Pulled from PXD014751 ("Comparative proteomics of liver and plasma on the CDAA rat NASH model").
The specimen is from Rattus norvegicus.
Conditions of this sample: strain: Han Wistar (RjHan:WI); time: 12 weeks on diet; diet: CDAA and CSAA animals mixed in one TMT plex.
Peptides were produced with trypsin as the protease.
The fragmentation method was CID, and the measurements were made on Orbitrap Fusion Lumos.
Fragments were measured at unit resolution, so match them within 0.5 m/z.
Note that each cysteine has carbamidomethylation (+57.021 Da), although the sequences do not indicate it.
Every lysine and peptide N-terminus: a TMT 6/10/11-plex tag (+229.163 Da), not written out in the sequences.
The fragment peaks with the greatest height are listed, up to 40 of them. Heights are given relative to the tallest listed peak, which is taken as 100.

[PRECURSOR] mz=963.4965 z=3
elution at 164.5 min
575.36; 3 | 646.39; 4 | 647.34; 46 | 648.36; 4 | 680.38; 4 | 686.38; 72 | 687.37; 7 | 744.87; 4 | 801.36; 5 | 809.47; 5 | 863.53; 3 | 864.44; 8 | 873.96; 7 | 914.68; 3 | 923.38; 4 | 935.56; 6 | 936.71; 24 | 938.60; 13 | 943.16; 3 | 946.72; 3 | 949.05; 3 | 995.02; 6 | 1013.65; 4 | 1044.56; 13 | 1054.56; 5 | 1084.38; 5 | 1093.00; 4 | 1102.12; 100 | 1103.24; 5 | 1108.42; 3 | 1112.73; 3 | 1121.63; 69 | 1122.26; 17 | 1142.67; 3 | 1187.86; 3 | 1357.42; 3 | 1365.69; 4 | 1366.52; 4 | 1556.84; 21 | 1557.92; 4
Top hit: TGSGDPKEEEEEELVDPLTTVR
Assignment confidence: secure, 99%
Elemental formula: C117[13C]8H204N28[15N]2O47; Theoretical neutral mass: 2887.4704 Da; Error: -1.0 ppm; Share of listed intensity explained: 71%; Bonds covered: 9 of 21; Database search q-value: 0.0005; Protein match: Cytochrome b-c1 complex subunit 6, mitochondrial (Uqcrh, Q5M9I5); Position in protein: 11-32; Peptide ends: one end was not made by the enzyme
Peak assignments:
- y6, 686.38
- y7, 801.36
- y9, 1013.65
- y10, 1142.67
- y17²⁺, 1121.63
- b5, 647.34
- b9²⁺, 680.38
- b10²⁺, 744.87
- b11²⁺, 809.47
- b12²⁺, 873.96
- b13²⁺, 938.60
- b14²⁺, 995.02
- b15²⁺, 1044.56
- b16²⁺, 1102.12
- b5+i, 648.36
- y6+i, 687.37